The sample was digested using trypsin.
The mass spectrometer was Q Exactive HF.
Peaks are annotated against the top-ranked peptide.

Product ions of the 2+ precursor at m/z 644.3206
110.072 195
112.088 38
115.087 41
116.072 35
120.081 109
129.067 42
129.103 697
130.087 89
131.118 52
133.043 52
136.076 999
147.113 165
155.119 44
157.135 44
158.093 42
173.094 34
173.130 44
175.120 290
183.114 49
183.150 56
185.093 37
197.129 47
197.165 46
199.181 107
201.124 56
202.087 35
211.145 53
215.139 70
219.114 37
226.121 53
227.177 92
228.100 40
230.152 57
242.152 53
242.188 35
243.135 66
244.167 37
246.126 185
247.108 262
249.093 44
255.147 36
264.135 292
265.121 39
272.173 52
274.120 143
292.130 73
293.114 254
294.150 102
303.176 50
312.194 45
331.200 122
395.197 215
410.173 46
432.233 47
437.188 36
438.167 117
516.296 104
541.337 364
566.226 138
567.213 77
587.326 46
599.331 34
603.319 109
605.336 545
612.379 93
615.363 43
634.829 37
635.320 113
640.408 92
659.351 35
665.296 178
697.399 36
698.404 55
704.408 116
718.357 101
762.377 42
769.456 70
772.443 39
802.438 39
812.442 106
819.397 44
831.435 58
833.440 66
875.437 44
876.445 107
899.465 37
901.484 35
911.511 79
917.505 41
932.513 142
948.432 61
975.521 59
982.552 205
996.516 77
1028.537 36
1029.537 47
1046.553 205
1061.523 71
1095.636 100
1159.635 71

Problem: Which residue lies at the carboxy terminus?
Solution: Lysine [K].

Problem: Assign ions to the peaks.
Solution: 129.103 [y1-H2O+]; 130.087 [y1-NH3+]; 136.076 [imm(Y)]; 147.113 [y1+]; 230.152 [y2-CH4SO+]; 264.135 [a2+]; 274.120 [b2-H2O+]; 292.130 [b2+]; 294.150 [y2+]; 303.176 [y5++]; 312.194 [internal PIT]; 331.200 [y3-CH4SO+]; 395.197 [y3+]; 437.188 [b3-H2O+]; 438.167 [b3-NH3+]; 541.337 [y5-CH4SO+]; 566.226 [b4-H2O+]; 567.213 [b4-NH3+]; 587.326 [y5-H2O+]; 605.336 [y5+]; 635.320 [p-H2O++]; 640.408 [y6-CH4SO+]; 665.296 [b5-H2O+]; 704.408 [y6+]; 833.440 [y7+]; 875.437 [b7-H2O+]; 932.513 [y8-CH4SO+]; 996.516 [y8+]

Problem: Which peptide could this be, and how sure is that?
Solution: {"QYYEVPITM(ox)K": "99%"}

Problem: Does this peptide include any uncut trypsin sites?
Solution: No missed sites.

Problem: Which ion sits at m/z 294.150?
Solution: m/z 294.150 is assigned as y2+, that is, the last 2 residues (MK), charge 1+.

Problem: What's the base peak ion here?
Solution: Ion: imm(Y). m/z: 136.076. Corresponds to the immonium ion of tyrosine.